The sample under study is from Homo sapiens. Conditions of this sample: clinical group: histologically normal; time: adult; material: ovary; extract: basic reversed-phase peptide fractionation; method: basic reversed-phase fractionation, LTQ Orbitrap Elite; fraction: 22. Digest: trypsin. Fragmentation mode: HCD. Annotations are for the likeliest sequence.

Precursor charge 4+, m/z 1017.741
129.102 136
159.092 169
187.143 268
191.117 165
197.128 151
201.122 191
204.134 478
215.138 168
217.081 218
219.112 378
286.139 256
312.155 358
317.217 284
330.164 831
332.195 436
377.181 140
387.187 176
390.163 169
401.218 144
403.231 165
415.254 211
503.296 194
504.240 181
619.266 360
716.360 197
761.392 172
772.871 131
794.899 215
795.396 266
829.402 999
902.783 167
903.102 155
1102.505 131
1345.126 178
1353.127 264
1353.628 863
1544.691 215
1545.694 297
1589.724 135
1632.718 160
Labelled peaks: 129.102 [y_1-H2O]; 159.092 [imm. W]; 187.143 [a_2]; 197.128 [b_2-H2O]; 204.134 [y_2]; 215.138 [b_2]; 286.139 [int DLG]; 312.155 [b_3-H2O]; 317.217 [y_3]; 330.164 [b_3]; 387.187 [int TDLG]; 503.296 [y_4]; 794.899 [y_13^2]; 795.396 [y_13^2 M+1]
Sequence: LTDLGDSSESAASQPPTPRPDSPATPDLSHNQFFWLGK isolated at M+1
Probability correct: 55%
Close rivals: another sequence or form 45%